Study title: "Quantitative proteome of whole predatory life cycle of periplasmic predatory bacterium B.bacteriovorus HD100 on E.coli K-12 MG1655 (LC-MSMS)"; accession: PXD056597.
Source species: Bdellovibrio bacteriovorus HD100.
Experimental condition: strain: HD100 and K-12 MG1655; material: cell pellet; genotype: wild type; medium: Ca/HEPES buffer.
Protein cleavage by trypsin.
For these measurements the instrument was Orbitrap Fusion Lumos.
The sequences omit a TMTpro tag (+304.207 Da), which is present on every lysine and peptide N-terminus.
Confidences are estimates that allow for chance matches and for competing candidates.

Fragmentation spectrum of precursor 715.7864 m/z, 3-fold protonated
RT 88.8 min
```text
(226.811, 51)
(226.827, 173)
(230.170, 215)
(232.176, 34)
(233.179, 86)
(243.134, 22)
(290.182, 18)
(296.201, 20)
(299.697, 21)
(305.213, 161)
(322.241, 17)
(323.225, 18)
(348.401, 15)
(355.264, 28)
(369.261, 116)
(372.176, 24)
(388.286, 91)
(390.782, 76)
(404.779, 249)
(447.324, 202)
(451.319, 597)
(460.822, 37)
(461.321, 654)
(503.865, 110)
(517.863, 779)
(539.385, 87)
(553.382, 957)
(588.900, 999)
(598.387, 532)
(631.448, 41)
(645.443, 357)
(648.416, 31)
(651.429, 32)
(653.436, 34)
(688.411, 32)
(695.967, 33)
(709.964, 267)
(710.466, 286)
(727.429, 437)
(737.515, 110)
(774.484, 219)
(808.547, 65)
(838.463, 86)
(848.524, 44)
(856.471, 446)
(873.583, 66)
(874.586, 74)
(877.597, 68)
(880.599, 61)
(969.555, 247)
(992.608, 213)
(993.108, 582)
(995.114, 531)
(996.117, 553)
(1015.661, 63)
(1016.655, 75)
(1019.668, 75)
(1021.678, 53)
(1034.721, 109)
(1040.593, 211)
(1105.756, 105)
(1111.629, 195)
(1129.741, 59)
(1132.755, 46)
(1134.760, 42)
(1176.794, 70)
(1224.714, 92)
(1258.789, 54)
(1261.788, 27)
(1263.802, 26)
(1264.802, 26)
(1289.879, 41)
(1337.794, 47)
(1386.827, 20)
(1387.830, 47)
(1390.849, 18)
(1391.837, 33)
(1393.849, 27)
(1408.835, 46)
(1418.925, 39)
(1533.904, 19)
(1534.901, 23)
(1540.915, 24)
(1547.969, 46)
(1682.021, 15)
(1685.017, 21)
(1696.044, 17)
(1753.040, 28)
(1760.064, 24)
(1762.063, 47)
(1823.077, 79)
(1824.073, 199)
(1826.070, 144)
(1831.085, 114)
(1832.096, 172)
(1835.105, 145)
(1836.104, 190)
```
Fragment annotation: {"451.319": "y1 +K", "598.387": "y2 +F", "299.697": "y2++", "727.429": "y3 +E", "856.471": "y4 +E", "969.555": "y5 +L", "1040.593": "y6 +A", "1111.629": "y7 +A", "1224.714": "y8 +L", "1337.794": "y9 +L", "1408.835": "y10 +A", "737.515": "b1 +K", "369.261": "b1++", "808.547": "b2 +A", "404.779": "b2++", "461.321": "b3++ +L", "1034.721": "b4 +L", "517.863": "b4++", "1105.756": "b5 +A", "553.382": "b5++", "1176.794": "b6 +A", "588.900": "b6++", "1289.879": "b7 +L", "645.443": "b7++", "1418.925": "b8 +E", "709.964": "b8++", "1547.969": "b9 +E", "774.484": "b9++", "838.463": "y4-H2O", "243.134": "internal LE", "372.176": "internal LEE", "305.213": "tag ion", "710.466": "b8++ isotope"}
First choice: KALLAALEEFK
Conf.: very high, 99%
Not ruled out: nothing close
Modified residues: only the fixed ones
Chemical formula: C82[13C]21H172N16[15N]6O25
Precursor error: -0.8 ppm
Intensity explained: 61%
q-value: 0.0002
Protein's organism: Bdellovibrio bacteriovorus
Measured neutral mass: 2144.337 Da
Residues whose order the peaks leave open: none